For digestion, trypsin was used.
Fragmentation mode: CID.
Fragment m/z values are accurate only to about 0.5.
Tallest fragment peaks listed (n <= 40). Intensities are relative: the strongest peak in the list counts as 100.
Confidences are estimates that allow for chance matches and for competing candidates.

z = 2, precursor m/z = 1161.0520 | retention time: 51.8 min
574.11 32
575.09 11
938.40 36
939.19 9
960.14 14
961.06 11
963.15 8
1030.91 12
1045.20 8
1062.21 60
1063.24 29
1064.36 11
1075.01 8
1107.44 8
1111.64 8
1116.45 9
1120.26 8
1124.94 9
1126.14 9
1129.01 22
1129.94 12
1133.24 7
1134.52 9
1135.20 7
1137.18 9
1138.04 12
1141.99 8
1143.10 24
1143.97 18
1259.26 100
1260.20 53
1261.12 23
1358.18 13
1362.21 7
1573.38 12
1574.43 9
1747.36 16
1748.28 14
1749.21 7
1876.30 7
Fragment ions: 574.11 -> y5, 960.14 -> y9, 1075.01 -> y10 +D, 1259.26 -> y12 +PS, 1358.18 -> y13 +V, 938.40 -> y18++, 1030.91 -> y20++ +GQ, 963.15 -> b9, 1062.21 -> b10 +V, 1747.36 -> b17, 1045.20 -> b10-NH3, 575.09 -> y5 M+1, 1063.24 -> b10 M+1, 1260.20 -> y12 M+1, 1748.28 -> b17 M+1
Top candidate: LFGQPSSM[+15.9949]VVPSDSEGLPSDQK [0.90]
PTMs: oxidation on M8 | Theoretical neutral mass: 2320.0893 Da | Intensity explained: 60% | Cleavages seen: 7 of 21 | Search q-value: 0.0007 | Observed mass: 2320.089 Da | Residues the ladder does not order: L1-F2, G3-Q4, P5-V9, P11-S12, S14-L17, P18-K22